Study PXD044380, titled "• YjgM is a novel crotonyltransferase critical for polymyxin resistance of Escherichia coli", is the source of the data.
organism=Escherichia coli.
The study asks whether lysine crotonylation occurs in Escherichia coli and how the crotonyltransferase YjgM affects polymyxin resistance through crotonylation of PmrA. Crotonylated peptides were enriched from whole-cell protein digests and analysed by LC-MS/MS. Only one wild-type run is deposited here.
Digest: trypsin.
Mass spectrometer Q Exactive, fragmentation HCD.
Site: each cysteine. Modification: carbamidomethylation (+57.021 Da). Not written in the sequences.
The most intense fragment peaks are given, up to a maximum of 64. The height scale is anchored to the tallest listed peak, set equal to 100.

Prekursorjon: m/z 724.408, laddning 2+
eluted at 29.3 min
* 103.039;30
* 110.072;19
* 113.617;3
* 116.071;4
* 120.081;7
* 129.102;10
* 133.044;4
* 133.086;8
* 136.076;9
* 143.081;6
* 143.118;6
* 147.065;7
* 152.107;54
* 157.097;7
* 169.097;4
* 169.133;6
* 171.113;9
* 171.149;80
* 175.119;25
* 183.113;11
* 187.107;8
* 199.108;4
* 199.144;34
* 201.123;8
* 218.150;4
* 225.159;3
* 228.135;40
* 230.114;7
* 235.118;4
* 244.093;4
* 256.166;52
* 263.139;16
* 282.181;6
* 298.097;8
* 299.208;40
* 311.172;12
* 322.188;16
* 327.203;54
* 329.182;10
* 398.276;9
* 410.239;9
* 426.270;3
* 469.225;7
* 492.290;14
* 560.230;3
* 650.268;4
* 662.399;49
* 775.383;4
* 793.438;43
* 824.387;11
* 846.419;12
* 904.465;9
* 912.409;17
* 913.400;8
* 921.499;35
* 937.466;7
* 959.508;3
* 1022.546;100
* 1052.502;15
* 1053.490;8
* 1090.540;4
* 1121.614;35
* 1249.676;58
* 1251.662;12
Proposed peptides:
  VVGAVTQMGLK[+42.0106]FR (0.90)
Modifications: acetylation on K11
Calculated mass: 1446.8017 Da
Intensity explained: 70%
Cleavages seen: 10 of 12
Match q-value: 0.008
Protein match: tRNA uridine 5-carboxymethylaminomethyl modification enzyme MnmG (mnmG, Q8XAY0)
Protein positions: 135-147
Organism: Escherichia coli
Order not shown by the fragments: G9-L10
Peak identities: {"immonium F": 120.08, "VG-CO internal": 129.10, "immonium K(ac)": 143.12, "VG internal": 157.10, "AV internal": 171.11, "a2": 171.15, "y1": 175.12, "VT-H2O internal": 183.11, "b2": 199.14, "VT internal": 201.12, "VGA internal": 228.14, "TQ internal": 230.11, "b3": 256.17, "a4": 299.21, "VTQ-H2O internal": 311.17, "y2": 322.19, "b4": 327.20, "VTQ internal": 329.18, "a5": 398.28, "b5": 426.27, "y3": 492.29, "y5": 662.40, "y6": 793.44, "y7-NH3": 904.47, "y7": 921.50, "y8": 1022.55, "y9": 1121.61, "y11": 1249.68}